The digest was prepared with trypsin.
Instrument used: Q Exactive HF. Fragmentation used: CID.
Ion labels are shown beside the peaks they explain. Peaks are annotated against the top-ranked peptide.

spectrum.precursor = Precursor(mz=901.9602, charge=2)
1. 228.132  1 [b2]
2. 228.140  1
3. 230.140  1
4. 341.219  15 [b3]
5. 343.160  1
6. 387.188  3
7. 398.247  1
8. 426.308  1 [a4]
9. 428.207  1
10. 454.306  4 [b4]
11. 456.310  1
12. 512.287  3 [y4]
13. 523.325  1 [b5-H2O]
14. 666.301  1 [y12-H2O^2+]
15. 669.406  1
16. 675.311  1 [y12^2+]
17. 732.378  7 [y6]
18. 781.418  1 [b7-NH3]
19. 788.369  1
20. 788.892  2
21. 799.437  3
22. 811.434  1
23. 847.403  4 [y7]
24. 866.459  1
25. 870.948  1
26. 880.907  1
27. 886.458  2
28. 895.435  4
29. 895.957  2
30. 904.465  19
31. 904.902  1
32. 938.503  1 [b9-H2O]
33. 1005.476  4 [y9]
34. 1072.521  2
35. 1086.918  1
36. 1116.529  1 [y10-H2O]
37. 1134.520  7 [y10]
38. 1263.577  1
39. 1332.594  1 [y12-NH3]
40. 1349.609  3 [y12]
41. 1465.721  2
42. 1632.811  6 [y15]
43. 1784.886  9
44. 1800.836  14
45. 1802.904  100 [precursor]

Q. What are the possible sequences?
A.
1. [+57.0215]-LGLLSQESADGYSHLR, probability 85%
2. anything else, probability 15%

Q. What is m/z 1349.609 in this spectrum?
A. At m/z 1349.609: y12, corresponding to the last 12 residues (SQESADGYSHLR), charge 1+.